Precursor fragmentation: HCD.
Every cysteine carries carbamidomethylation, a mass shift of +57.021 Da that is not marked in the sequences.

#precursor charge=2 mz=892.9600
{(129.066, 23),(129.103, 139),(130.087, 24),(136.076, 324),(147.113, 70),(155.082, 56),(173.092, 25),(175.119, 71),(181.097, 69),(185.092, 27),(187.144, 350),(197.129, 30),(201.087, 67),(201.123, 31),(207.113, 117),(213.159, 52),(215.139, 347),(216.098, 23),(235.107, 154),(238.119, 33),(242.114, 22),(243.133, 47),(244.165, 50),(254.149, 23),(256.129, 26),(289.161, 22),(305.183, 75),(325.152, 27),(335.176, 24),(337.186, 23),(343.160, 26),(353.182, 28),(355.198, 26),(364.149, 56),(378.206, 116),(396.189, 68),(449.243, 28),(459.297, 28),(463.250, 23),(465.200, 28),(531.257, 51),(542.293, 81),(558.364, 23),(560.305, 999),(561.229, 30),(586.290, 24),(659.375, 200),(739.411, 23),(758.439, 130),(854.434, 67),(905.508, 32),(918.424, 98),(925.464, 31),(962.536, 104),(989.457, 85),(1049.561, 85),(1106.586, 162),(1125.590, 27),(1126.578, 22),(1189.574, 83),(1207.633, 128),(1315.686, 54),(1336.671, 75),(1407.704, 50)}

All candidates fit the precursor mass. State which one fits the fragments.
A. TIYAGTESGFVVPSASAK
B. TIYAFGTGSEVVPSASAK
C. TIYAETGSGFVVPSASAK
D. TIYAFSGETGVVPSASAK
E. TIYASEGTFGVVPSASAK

Chosen: C (TIYAETGSGFVVPSASAK). Matched b and y ions per candidate: 14 for A, 11 for B, 16 for C, 11 for D and 12 for E.

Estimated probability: 99%
Fragment annotation: 129.103 (y1-H2O) | 130.087 (y1-NH3) | 136.076 (Imm-Y) | 147.113 (y1) | 173.092 (internal-AE-CO) | 185.092 (internal-PS) | 187.144 (a2) | 197.129 (b2-H2O) | 201.087 (internal-AE) | 201.123 (y2-NH3) | 207.113 (internal-YA-CO) | 215.139 (b2) | 235.107 (internal-YA) | 238.119 (internal-PSA-H2O) | 256.129 (internal-PSA) | 305.183 (y3) | 343.160 (internal-PSAS) | 355.198 (internal-VPSA) | 364.149 (internal-YAE) | 378.206 (b3) | 449.243 (b4) | 463.250 (y5) | 465.200 (internal-YAET) | 542.293 (y6-H2O) | 560.305 (y6) | 659.375 (y7) | 758.439 (y8) | 905.508 (y9) | 962.536 (y10) | 1049.561 (y11) | 1106.586 (y12) | 1207.633 (y13) | 1336.671 (y14) | 1407.704 (y15)